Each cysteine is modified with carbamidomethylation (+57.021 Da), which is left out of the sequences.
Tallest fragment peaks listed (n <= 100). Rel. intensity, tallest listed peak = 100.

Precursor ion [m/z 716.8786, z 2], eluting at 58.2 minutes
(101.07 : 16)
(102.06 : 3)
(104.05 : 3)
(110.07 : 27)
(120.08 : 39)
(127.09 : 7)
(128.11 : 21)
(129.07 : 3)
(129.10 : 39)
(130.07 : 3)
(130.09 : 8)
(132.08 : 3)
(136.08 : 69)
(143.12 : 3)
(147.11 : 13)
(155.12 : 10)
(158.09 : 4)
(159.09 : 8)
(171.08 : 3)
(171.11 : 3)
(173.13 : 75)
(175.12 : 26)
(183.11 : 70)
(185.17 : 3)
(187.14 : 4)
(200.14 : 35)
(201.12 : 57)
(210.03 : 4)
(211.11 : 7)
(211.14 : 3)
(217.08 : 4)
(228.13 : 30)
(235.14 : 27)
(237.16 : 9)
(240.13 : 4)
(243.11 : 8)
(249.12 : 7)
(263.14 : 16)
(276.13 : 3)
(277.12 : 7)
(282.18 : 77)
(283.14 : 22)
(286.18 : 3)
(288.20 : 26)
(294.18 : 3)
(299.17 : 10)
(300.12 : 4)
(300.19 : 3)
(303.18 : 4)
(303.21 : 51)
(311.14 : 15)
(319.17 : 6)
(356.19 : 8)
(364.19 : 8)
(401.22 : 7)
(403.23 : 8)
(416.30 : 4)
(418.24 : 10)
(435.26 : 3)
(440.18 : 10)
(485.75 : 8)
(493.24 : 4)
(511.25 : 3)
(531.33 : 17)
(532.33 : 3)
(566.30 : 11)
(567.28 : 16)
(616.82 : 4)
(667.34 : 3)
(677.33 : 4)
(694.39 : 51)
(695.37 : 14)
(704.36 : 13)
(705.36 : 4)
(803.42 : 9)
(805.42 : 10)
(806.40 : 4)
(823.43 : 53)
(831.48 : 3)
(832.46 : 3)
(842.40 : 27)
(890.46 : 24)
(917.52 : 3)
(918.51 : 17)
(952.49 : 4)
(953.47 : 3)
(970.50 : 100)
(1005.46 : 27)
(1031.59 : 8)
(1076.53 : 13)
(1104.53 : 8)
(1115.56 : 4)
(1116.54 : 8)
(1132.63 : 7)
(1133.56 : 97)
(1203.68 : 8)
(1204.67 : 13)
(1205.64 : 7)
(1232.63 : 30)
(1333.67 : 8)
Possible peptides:
* VTVYFEYLDRK | firm
Mods: none
Chemical formula: C68H101N15O19
Matched intensity: 65%
Bond coverage: 10 of 10
Neutral mass: 1431.743 Da
Order taken from the database: none
What each peak is: 102.06 immonium E; 120.08 immonium F; 129.10 y1-H2O; 130.09 y1-NH3; 136.08 immonium Y; 147.11 y1; 173.13 a2; 183.11 b2-H2O; 201.12 b2; 235.14 int(VY-CO); 249.12 int(FE-CO); 263.14 int(VY); 277.12 int(FE); 282.18 b3-H2O; 283.14 int(YF-CO); 286.18 y2-NH3; 300.19 b3; 303.21 y2; 311.14 int(YF); 364.19 int(TVY); 401.22 y3-NH3; 418.24 y3; 440.18 int(YFE); 485.75 y7²⁺; 511.25 int(TVYF); 531.33 y4; 567.28 y8²⁺; 616.82 y9²⁺; 667.34 y10²⁺; 694.39 y5; 805.42 y6-H2O; 806.40 y6-NH3; 823.43 y6; 952.49 y7-H2O; 953.47 y7-NH3; 970.50 y7; 1115.56 y8-H2O; 1116.54 y8-NH3; 1133.56 y8; 1232.63 y9; 1333.67 y10

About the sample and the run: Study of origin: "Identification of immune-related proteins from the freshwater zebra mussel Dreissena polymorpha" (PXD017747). The sample is from Dreissena polymorpha. Enzyme: trypsin. Acquisition instrument: Q Exactive HF.